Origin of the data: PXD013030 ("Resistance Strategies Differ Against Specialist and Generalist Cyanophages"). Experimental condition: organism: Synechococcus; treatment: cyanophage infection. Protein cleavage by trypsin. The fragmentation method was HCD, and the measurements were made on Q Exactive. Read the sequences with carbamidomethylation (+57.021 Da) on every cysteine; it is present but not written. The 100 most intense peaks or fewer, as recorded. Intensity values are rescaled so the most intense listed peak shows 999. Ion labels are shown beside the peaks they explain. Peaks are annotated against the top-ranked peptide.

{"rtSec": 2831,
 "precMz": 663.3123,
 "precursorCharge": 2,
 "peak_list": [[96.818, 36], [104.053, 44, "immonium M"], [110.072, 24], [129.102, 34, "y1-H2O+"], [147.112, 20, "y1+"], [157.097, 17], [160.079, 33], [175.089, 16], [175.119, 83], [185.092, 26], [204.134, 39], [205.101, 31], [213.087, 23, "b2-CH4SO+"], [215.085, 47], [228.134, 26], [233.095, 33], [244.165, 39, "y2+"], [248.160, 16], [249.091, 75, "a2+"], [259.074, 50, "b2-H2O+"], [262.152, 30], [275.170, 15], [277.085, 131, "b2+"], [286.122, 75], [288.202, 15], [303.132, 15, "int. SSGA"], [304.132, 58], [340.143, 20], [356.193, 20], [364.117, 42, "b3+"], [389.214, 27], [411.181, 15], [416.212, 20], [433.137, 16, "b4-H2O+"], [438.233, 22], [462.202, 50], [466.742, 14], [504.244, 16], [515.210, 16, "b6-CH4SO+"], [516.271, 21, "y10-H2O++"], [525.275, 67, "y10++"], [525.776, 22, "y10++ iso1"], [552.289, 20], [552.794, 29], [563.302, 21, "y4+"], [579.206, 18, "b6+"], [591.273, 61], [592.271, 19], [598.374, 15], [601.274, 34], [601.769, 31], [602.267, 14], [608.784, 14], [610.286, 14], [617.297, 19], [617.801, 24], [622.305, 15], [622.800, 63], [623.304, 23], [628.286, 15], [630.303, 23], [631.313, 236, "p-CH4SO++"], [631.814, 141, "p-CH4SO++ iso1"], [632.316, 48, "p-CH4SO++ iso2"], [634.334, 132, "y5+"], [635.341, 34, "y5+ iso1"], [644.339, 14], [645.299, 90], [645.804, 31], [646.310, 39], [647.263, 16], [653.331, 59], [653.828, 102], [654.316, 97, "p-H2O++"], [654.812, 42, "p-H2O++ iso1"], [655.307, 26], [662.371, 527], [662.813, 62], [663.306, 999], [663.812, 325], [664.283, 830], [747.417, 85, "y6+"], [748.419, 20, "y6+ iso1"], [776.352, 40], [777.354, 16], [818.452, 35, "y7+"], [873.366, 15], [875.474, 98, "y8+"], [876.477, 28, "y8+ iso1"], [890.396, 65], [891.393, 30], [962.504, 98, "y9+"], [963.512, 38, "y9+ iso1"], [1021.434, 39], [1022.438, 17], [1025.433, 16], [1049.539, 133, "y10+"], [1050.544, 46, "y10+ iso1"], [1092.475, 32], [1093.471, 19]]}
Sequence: M[+15.9949]ESSGAIAM[+31.9898]RPK, 90%
Formula: C52H92N16O20S2 | Error: -1.1 ppm | Share of listed intensity explained: 30% | Backbone bonds with an ion: 9 of 11 | Residues whose order the peaks leave open: M1-E2, M9-R10